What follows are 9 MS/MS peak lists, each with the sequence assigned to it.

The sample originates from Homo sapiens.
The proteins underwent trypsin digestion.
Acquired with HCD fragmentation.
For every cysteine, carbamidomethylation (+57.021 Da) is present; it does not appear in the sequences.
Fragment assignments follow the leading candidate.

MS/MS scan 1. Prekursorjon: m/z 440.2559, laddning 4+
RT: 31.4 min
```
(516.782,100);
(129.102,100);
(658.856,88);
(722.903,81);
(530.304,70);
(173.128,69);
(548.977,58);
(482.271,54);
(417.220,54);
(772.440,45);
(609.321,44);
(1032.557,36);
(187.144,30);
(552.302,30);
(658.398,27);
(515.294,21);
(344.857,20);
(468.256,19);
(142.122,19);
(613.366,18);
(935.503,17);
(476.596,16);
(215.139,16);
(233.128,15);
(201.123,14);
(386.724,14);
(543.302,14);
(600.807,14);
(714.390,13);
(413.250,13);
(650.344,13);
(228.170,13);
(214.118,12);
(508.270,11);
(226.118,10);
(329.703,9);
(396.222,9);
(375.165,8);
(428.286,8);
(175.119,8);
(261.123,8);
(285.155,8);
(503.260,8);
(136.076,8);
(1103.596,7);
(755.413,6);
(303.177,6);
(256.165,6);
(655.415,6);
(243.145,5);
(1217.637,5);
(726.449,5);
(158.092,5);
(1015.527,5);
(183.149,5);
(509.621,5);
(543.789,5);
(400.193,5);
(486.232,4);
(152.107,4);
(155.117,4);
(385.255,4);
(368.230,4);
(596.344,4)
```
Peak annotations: 175.119 = y1 +R | 303.177 = y2 +Q | 417.220 = y3 +N | 530.304 = y4 +I | 658.398 = y5 +K | 329.703 = y5²⁺ | 772.440 = y6 +N | 386.724 = y6²⁺ | 935.503 = y7 +Y | 468.256 = y7²⁺ | 1032.557 = y8 +P | 516.782 = y8²⁺ | 344.857 = y8³⁺ | 1103.596 = y9 +A | 552.302 = y9²⁺ | 1217.637 = y10 +N | 609.321 = y10²⁺ | 658.856 = y11²⁺ +V | 722.903 = y12²⁺ +K | 482.271 = y12³⁺ | 515.294 = y13³⁺ +V | 548.977 = y14³⁺ +T | 215.139 = b2 +IT | 655.415 = b6 | 726.449 = b7 +A | 158.092 = y1-NH3 | 400.193 = y3-NH3 | 755.413 = y6-NH3 | 1015.527 = y8-NH3 | 508.270 = y8-NH3²⁺ | 543.789 = y9-NH3²⁺ | 600.807 = y10-NH3²⁺ | 650.344 = y11-NH3²⁺ | 714.390 = y12-NH3²⁺ | 187.144 = a2 | 173.128 = int TV-CO | 201.123 = int TV | 214.118 = int VN | 228.170 = int VK | 233.128 = int PY-CO | 243.145 = int NK | 261.123 = int PY | 285.155 = int VNA | 375.165 = int PYN | 413.250 = int KVNA | 428.286 = int TVKV | 503.260 = int PYNK | 136.076 = imm(Y)
Candidates, best first:
  ITVKVNAPYNKINQR	99%
Monoisotopic mass: 1756.9948 Da
Share of listed intensity explained: 84%

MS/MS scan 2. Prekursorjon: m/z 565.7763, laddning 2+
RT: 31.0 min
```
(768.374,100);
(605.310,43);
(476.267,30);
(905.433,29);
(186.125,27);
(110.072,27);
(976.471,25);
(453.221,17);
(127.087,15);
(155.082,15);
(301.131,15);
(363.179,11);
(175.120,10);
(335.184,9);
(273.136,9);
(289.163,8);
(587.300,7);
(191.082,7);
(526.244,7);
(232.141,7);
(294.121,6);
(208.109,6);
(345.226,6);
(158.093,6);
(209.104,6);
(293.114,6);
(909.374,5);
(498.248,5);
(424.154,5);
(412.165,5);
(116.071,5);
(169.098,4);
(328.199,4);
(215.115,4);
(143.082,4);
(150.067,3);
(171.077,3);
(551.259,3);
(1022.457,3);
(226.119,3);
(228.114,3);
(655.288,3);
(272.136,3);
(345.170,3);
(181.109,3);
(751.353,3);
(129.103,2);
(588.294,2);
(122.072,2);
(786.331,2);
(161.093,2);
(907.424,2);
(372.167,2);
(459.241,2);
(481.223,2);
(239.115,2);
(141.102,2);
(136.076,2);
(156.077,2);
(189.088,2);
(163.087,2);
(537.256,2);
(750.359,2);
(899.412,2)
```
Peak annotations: 175.120 = y1 +R | 232.141 = y2 +G | 345.226 = y3 +L | 476.267 = y4 +M | 605.310 = y5 +E | 768.374 = y6 +Y | 905.433 = y7 +H | 453.221 = y7²⁺ | 976.471 = y8 +A | 155.082 = b2 +GP | 226.119 = b3 +A | 363.179 = b4 +H | 526.244 = b5 +Y | 655.288 = b6 +E | 786.331 = b7 +M | 899.412 = b8 +L | 158.093 = y1-NH3 | 215.115 = y2-NH3 | 328.199 = y3-NH3 | 459.241 = y4-NH3 | 587.300 = y5-H2O | 750.359 = y6-H2O | 751.353 = y6-NH3 | 208.109 = b3-H2O | 345.170 = b4-H2O | 127.087 = a2 | 335.184 = a4 | 498.248 = a5 | 141.102 = int PA-CO | 169.098 = int PA | 181.109 = int AH-CO | 209.104 = int AH | 273.136 = int HY-CO | 293.114 = int YE | 301.131 = int HY | 372.167 = int AHY | 424.154 = int YEM | 110.072 = imm(H) | 136.076 = imm(Y)
Candidates, best first:
  GPAHYEMLGR	99%
Monoisotopic mass: 1129.5339 Da
Share of listed intensity explained: 81%

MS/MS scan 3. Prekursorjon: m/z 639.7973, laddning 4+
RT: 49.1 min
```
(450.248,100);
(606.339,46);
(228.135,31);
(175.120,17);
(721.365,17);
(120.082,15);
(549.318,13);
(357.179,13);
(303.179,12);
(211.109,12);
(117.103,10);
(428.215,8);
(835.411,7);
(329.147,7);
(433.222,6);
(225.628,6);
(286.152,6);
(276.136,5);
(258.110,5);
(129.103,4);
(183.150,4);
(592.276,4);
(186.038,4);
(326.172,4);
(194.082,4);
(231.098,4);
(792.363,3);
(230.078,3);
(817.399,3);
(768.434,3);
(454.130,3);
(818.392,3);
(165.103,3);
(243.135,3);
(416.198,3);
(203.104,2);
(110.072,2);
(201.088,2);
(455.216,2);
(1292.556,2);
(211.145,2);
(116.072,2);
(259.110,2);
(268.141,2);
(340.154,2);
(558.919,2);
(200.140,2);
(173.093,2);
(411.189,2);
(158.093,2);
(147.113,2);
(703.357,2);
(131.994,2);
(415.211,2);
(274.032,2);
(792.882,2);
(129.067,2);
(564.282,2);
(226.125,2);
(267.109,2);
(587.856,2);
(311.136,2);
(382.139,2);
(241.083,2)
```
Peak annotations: 175.120 = y1 +R | 303.179 = y2 +Q | 450.248 = y3 +F | 225.628 = y3²⁺ | 549.318 = y4 +V | 606.339 = y5 +G | 721.365 = y6 +D | 835.411 = y7 +N | 228.135 = b2 +VQ | 357.179 = b3 +E | 428.215 = b4 +A | 158.093 = y1-NH3 | 286.152 = y2-NH3 | 433.222 = y3-NH3 | 703.357 = y6-H2O | 817.399 = y7-H2O | 211.109 = b2-NH3 | 340.154 = b3-NH3 | 411.189 = b4-NH3 | 200.140 = a2 | 173.093 = int EA-CO | 183.150 = int PI-CO | 201.088 = int EA | 211.145 = int PI | 230.078 = int ND | 243.135 = int IE | 258.110 = int QE | 267.109 = int EH | 276.136 = int FQ | 311.136 = int QEA-H2O | 326.172 = int PID | 329.147 = int QEA | 382.139 = int DEH | 455.216 = int PIDE | 592.276 = int PIDEH | 110.072 = imm(H) | 120.082 = imm(F)
Candidates, best first:
  VQEAPIDEHWIIECNDGVFQR as its M+1 isotope	85%
Monoisotopic mass: 2554.1911 Da
Share of listed intensity explained: 84%

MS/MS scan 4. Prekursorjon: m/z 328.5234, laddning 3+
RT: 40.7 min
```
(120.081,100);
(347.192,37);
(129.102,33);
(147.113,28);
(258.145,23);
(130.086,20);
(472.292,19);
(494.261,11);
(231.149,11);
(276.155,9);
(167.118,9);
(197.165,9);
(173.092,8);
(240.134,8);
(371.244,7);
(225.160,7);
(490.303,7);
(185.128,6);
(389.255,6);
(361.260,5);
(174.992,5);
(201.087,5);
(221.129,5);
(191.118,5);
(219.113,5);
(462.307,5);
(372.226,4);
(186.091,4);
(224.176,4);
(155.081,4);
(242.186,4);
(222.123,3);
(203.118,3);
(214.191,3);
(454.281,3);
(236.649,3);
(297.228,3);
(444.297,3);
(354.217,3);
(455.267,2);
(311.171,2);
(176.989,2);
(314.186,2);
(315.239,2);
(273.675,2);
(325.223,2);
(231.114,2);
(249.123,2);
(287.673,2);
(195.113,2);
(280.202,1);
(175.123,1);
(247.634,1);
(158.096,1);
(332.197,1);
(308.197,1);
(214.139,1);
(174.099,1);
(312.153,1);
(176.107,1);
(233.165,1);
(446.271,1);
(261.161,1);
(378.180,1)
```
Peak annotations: 147.113 = y1 +K | 276.155 = y2 +E | 347.192 = y3 +A | 174.099 = y3²⁺ | 494.261 = y4 +F | 247.634 = y4²⁺ | 242.186 = b2 +KI | 389.255 = b3 +F | 490.303 = b4 +T | 129.102 = y1-H2O | 130.086 = y1-NH3 | 258.145 = y2-H2O | 224.176 = b2-H2O | 225.160 = b2-NH3 | 371.244 = b3-H2O | 372.226 = b3-NH3 | 472.292 = b4-H2O | 236.649 = b4-H2O²⁺ | 214.191 = a2 | 361.260 = a3 | 462.307 = a4 | 173.092 = int AE-CO | 191.118 = int FA-CO | 201.087 = int AE | 219.113 = int FA | 221.129 = int FT-CO | 231.114 = int FT-H2O | 233.165 = int IF-CO | 249.123 = int FT | 261.161 = int IF | 120.081 = imm(F)
Candidates, best first:
  KIFTFAEK	99%
Monoisotopic mass: 982.5488 Da
Share of listed intensity explained: 78%

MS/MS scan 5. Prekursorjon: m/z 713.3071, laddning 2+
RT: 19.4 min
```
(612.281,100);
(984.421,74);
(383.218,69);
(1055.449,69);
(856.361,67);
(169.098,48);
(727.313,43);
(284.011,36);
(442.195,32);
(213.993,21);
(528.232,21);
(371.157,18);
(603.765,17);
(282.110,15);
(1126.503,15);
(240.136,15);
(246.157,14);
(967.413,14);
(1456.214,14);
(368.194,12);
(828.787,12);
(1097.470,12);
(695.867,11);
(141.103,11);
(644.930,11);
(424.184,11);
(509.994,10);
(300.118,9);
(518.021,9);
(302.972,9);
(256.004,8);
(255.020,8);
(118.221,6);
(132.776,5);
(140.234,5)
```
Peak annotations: 246.157 = y2 +AR | 383.218 = y3 +H | 612.281 = y5 +ND | 727.313 = y6 +D | 856.361 = y7 +E | 984.421 = y8 +Q | 1055.449 = y9 +A | 528.232 = y9²⁺ | 1126.503 = y10 +A | 300.118 = b3 +DSP | 371.157 = b4 +A | 442.195 = b5 +A | 603.765 = y11-NH3²⁺ | 282.110 = b3-H2O | 424.184 = b5-H2O | 141.103 = int PA-CO | 169.098 = int PA | 240.136 = int PAA | 368.194 = int PAAQ
Candidates, best first:
  DSPAAQEDNDHAR	99%
Monoisotopic mass: 1424.5916 Da
Share of listed intensity explained: 78%

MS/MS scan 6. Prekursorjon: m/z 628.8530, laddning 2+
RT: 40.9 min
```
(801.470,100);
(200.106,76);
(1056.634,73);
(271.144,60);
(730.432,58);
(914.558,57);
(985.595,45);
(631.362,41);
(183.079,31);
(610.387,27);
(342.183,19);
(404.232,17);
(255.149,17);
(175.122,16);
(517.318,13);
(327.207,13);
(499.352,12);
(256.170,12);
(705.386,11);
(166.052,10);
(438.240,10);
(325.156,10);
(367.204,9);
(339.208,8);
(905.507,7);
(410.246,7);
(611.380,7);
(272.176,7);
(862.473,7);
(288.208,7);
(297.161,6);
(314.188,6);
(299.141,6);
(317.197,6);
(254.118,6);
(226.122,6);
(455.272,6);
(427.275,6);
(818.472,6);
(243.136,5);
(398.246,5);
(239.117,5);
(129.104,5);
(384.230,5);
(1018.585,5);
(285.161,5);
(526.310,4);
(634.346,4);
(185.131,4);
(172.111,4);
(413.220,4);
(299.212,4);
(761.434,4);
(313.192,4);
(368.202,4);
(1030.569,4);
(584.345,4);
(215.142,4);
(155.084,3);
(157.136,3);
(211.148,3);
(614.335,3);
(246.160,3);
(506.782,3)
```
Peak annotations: 175.122 = y1 +R | 246.160 = y2 +A | 317.197 = y3 +A | 404.232 = y4 +S | 517.318 = y5 +I | 631.362 = y6 +N | 730.432 = y7 +V | 801.470 = y8 +A | 914.558 = y9 +L | 985.595 = y10 +A | 1056.634 = y11 +A | 200.106 = b2 +AQ | 271.144 = b3 +A | 342.183 = b4 +A | 455.272 = b5 +L | 526.310 = b6 +A | 614.335 = y6-NH3 | 183.079 = b2-NH3 | 254.118 = b3-NH3 | 325.156 = b4-NH3 | 438.240 = b5-NH3 | 172.111 = a2 | 314.188 = a4 | 427.275 = a5 | 157.136 = int AL-CO | 185.131 = int AL | 256.170 = int AAL | 285.161 = int AVN | 327.207 = int VNI | 384.230 = int QAAL | 398.246 = int LAVN
Candidates, best first:
  AQAALAVNISAAR as its M+1 isotope	90%
Monoisotopic mass: 1254.7044 Da
Share of listed intensity explained: 76%

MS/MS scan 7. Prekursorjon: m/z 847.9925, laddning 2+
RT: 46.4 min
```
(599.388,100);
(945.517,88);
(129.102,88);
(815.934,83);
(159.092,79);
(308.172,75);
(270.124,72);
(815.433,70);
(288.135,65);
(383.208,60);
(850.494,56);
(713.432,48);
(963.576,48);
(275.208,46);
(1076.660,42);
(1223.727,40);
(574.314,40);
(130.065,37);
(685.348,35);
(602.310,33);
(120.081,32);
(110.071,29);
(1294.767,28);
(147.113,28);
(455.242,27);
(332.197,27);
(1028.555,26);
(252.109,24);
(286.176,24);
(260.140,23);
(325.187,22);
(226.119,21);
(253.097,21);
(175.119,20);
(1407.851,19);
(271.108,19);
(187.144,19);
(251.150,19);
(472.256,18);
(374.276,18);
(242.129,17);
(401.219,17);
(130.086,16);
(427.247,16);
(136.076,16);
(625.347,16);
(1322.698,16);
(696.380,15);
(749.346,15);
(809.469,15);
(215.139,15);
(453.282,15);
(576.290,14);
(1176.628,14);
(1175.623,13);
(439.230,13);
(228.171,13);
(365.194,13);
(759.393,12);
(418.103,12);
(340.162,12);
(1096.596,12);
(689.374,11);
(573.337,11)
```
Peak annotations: 147.113 = y1 +K | 275.208 = y2 +K | 374.276 = y3 +V | 599.388 = y5 +PQ | 713.432 = y6 +N | 850.494 = y7 +H | 963.576 = y8 +L | 1076.660 = y9 +L | 1223.727 = y10 +F | 1294.767 = y11 +A | 1407.851 = y12 +L | 288.135 = b2 +WT | 401.219 = b3 +L | 472.256 = b4 +A | 1096.596 = b9 | 129.102 = y1-H2O | 130.086 = y1-NH3 | 270.124 = b2-H2O | 383.208 = b3-H2O | 1176.628 = b10-NH3 | 260.140 = a2 | 187.144 = int TL-CO | 215.139 = int TL | 226.119 = int PQ | 228.171 = int VK | 251.150 = int LH | 252.109 = int HN | 286.176 = int TLA | 325.187 = int PQV | 332.197 = int LAF | 340.162 = int NPQ | 365.194 = int LHN | 439.230 = int NPQV | 453.282 = int PQVK | 110.071 = imm(H) | 120.081 = imm(F) | 159.092 = imm(W)
Candidates, best first:
  WTLAFLLHNPQVKK	99%
Monoisotopic mass: 1693.9668 Da
Share of listed intensity explained: 61%

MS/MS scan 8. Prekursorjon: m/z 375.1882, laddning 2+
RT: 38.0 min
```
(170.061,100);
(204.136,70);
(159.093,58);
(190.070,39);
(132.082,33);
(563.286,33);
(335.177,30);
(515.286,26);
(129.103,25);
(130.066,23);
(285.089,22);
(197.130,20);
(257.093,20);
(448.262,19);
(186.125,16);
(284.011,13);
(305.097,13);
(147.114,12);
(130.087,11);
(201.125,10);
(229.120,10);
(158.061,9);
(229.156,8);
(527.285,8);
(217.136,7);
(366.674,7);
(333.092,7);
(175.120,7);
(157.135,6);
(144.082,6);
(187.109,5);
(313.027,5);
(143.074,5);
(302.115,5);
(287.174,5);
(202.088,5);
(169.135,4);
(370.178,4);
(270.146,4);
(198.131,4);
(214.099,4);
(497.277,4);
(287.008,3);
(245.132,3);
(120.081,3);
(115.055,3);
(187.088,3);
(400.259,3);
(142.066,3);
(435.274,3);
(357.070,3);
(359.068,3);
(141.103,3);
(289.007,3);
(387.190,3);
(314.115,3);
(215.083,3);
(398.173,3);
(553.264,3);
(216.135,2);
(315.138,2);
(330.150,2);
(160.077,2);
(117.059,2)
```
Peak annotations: 147.114 = y1 +K | 204.136 = y2 +G | 335.177 = y3 +M | 448.262 = y4 +L | 563.286 = y5 +D | 302.115 = b2 +WD | 129.103 = y1-H2O | 130.087 = y1-NH3 | 186.125 = y2-H2O | 187.109 = y2-NH3 | 366.674 = p-NH3²⁺ | 159.093 = imm(W)
Candidates, best first:
  WDLMGK	99%
Monoisotopic mass: 748.3578 Da
Share of listed intensity explained: 37%

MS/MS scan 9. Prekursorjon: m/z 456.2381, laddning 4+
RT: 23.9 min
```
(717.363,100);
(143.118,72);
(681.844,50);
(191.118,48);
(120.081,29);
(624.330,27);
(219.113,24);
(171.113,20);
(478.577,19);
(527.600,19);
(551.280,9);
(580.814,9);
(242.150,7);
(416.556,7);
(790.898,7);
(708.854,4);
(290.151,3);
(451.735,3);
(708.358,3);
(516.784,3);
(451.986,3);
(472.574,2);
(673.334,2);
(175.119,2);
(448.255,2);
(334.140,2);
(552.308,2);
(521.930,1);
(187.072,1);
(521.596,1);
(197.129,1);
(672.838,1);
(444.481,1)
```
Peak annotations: 175.119 = y1 +R | 448.255 = y6²⁺ | 516.784 = y7²⁺ +H | 552.308 = y8²⁺ +A | 580.814 = y9²⁺ +G | 624.330 = y10²⁺ +S | 416.556 = y10³⁺ | 681.844 = y11²⁺ +D | 717.363 = y12²⁺ +A | 478.577 = y12³⁺ | 790.898 = y13²⁺ +F | 527.600 = y13³⁺ | 551.280 = y14³⁺ +A | 171.113 = b2 +GI | 242.150 = b3 +A | 672.838 = y11-H2O²⁺ | 673.334 = y11-NH3²⁺ | 708.358 = y12-H2O²⁺ | 708.854 = y12-NH3²⁺ | 143.118 = a2 | 451.735 = p-H2O⁴⁺ | 451.986 = p-NH3⁴⁺ | 187.072 = int AD | 191.118 = int AF-CO | 219.113 = int AF | 290.151 = int AFA | 334.140 = int FAD | 120.081 = imm(F)
Candidates, best first:
  GIAFADSGAHWQLHRR	99%
Monoisotopic mass: 1820.9183 Da
Share of listed intensity explained: 99%